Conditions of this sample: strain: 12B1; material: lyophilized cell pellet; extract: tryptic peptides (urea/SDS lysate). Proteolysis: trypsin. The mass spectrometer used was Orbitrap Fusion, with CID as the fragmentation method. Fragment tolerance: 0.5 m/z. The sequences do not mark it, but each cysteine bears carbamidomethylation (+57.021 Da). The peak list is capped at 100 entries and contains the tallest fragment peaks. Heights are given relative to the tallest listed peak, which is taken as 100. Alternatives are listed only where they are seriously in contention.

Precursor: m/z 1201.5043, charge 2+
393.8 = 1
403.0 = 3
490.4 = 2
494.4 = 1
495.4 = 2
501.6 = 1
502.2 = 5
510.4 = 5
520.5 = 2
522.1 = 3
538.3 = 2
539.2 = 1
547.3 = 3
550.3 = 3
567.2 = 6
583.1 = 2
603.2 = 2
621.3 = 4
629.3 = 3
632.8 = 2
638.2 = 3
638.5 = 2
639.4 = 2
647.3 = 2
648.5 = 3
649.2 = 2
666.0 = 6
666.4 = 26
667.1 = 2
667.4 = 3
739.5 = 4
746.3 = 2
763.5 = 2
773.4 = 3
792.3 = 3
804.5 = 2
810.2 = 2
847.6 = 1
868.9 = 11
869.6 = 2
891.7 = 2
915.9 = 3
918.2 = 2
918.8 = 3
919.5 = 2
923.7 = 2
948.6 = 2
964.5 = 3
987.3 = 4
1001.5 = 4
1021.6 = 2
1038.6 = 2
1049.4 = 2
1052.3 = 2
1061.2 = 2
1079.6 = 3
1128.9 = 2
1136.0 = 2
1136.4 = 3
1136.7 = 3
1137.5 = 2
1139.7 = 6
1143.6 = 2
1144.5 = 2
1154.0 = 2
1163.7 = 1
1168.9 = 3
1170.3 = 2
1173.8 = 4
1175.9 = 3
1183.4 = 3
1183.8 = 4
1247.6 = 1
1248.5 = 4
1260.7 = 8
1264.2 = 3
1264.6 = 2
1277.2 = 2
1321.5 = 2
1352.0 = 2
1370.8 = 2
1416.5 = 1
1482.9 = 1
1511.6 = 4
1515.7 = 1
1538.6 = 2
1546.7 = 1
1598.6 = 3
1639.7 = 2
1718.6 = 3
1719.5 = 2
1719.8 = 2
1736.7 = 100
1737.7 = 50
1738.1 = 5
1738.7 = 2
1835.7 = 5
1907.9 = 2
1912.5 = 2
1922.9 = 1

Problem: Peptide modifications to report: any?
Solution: None.

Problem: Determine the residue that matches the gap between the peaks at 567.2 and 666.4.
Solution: The difference is 99.2, which corresponds to valine (V), residue mass 99.1.

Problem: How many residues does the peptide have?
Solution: Length: 21 residues.

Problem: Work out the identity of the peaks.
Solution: 603.2 y5, 964.5 y8, 1136.4 y10, 1264.6 y11, 632.8 y11++, 1511.6 y13, 1639.7 y14, 1736.7 y15, 868.9 y15++, 1835.7 y16, 567.2 b5, 666.4 b6, 1598.6 b14, 1718.6 y15-H2O, 550.3 b5-NH3, 1248.5 b11-H2O, 1719.5 y15-H2O iso1, 1737.7 y15 iso1

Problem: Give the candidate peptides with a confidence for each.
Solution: GFQYAVPQCSQGDCSNLDEAR
Assignment confidence: high, 99%
Alternatives: nothing close